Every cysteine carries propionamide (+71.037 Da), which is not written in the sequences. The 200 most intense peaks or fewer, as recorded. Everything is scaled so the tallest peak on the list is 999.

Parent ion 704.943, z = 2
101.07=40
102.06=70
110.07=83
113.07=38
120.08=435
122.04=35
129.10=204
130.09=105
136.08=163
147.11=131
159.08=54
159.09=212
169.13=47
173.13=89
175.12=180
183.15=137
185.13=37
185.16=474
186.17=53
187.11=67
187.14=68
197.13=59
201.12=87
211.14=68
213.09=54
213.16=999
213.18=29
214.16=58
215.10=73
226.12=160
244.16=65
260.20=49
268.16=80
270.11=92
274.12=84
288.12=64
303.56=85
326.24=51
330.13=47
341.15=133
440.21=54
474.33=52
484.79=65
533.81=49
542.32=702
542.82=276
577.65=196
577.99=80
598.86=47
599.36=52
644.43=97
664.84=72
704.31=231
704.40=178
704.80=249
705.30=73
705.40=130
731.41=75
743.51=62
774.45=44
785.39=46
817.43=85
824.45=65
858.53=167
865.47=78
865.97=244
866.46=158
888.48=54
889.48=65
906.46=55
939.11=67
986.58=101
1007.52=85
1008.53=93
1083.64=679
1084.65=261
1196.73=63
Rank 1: VIIPQDVGLTILK (prob. 0.99)
Mods: none
Backbone bonds with an ion: 9 of 12
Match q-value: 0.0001
Taxon: Bos taurus
Peaks accounted for: 213.16 -> b2; 542.32 -> y10^2; 1083.64 -> y10; 185.16 -> a2; 542.82 -> y10^2 13C; 1084.65 -> y10 13C; 129.10 -> y1-H2O; 858.53 -> y8; 226.12 -> int(PQ); 183.15 -> int(IP-CO); 341.15 -> int(PQD); 147.11 -> y1; 130.09 -> y1-NH3; 986.58 -> y9; 644.43 -> y6; 215.10 -> int(DV); 211.14 -> int(IP); 187.11 -> int(DV-CO); 484.79 -> y9-H2O^2; 1196.73 -> y11; 743.51 -> y7; 214.16 -> b2 13C; 440.21 -> int(PQDV); 186.17 -> a2 13C; 474.33 -> y4; 599.36 -> y11^2 13C; 326.24 -> b3; 260.20 -> y2; 533.81 -> y10-NH3^2; 598.86 -> y11^2; 101.07 -> immonium Q

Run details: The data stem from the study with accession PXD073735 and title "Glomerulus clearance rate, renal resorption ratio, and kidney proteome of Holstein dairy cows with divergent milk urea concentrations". The sample under study is from Bos taurus. Sample details: strain: German Holstein; material: kidney cortex and medulla; medium: total mixed ration, 15% crude protein. The protein sample was treated with trypsin for digestion. Instrument = Q Exactive HF.